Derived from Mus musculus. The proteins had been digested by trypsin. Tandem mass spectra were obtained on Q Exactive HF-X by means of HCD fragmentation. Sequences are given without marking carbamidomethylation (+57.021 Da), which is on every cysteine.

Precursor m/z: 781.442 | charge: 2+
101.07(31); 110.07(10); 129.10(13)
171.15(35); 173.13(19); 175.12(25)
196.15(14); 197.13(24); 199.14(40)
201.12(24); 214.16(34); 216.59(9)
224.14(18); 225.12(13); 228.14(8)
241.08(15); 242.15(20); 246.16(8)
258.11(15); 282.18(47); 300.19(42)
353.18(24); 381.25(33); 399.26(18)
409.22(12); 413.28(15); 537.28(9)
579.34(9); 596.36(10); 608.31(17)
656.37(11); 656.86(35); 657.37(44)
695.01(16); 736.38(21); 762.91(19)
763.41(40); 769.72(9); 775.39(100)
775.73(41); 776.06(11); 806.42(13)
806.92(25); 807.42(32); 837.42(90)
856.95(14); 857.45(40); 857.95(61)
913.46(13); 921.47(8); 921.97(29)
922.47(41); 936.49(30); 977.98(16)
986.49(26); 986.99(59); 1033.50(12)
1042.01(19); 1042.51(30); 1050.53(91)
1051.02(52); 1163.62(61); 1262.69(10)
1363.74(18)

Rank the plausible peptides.
1. VVTVLNVTQAQYAR (prob. 99%)

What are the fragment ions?
101.07: imm Q | 171.15: a2 | 175.12: y1 | 199.14: b2 | 246.16: y2 | 282.18: b3-H2O | 300.19: b3 | 381.25: b4-H2O | 399.26: b4 | 409.22: y3 | 413.28: int VTVL | 537.28: y4 | 736.38: y6 | 837.42: y7 | 936.49: y8 | 1033.50: y9-NH3 | 1050.53: y9 | 1163.62: y10 | 1262.69: y11 | 1363.74: y12